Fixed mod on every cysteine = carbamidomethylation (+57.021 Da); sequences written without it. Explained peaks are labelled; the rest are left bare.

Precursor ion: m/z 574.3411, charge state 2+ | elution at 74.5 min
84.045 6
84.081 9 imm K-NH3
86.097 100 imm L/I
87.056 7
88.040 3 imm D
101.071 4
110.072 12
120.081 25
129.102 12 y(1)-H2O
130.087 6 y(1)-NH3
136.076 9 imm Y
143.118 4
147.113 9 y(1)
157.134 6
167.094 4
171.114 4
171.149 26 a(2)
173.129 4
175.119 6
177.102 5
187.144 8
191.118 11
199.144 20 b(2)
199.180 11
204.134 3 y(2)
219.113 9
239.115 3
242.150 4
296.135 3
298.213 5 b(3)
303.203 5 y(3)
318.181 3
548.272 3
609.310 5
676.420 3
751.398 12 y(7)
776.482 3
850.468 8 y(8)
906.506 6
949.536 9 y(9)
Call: VVVVGDLYVGK (confidence 0.99)
Modifications: none
Precursor error: +2.4 ppm
Explained intensity: 60%
Bond coverage: 6 of 10
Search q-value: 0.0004
Species: Homo sapiens
Observed mass: 1146.668 Da
Order taken from the database: G5-Y8

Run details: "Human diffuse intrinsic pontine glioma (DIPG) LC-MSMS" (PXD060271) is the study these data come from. The sample derives from Homo sapiens. Proteins were cut into peptides with trypsin. The measurements used Q Exactive HF as the mass spectrometer and HCD for fragmentation.